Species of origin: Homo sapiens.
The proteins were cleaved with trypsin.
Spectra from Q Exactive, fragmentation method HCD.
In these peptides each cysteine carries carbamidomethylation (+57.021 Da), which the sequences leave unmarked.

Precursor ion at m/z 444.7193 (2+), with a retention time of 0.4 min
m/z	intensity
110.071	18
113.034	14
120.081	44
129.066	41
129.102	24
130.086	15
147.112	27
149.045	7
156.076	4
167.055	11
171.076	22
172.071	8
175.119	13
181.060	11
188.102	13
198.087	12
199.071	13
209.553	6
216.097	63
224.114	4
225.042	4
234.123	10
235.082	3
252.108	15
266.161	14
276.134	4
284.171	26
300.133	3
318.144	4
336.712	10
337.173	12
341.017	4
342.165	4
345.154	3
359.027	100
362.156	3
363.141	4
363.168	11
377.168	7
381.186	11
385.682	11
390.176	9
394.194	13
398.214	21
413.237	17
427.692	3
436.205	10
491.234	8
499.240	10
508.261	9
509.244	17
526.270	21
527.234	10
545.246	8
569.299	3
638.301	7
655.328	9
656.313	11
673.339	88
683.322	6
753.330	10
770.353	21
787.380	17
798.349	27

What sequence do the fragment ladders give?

The precursor is at m/z 444.7193, its charge is 2+, and its neutral mass is 887.424 Da.

y ions read from the C-terminal end; the starting point is water plus a proton (19.018):
y1 147.112: +128.094 = K
y2 284.171: +137.059 = H
y3 398.214: +114.043 = N
y4 526.270: +128.056 = Q
y5 673.339: +147.069 = F
y6 787.380: +114.041 = N
Delta (MH+ - last y): 101.05 = T

b ladder (N-terminus first), start = proton (1.007):
b2 216.097: +215.090 = a gap (could be N + T, or Q + S, in either order)
b3 363.168: +147.071 = F

The match is the peptide TNFQNHK. Its calculated mass is 887.425 Da.

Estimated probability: 99%
Explained peaks: 147.112 -> y1, 284.171 -> y2, 398.214 -> y3, 526.270 -> y4, 673.339 -> y5, 337.173 -> y5 2+, 787.380 -> y6, 394.194 -> y6 2+, 216.097 -> b2, 363.168 -> b3, 129.102 -> y1-H2O, 130.086 -> y1-NH3, 266.161 -> y2-H2O, 381.186 -> y3-NH3, 508.261 -> y4-H2O, 509.244 -> y4-NH3, 656.313 -> y5-NH3, 770.353 -> y6-NH3, 385.682 -> y6-NH3 2+, 198.087 -> b2-H2O, 199.071 -> b2-NH3, 345.154 -> b3-H2O, 188.102 -> a2, 436.205 -> precursor-NH3 2+, 224.114 -> NH-CO internal, 252.108 -> NH internal, 276.134 -> FQ internal, 390.176 -> NFQ internal, 527.234 -> FQNH internal, 110.071 -> imm H, 120.081 -> imm F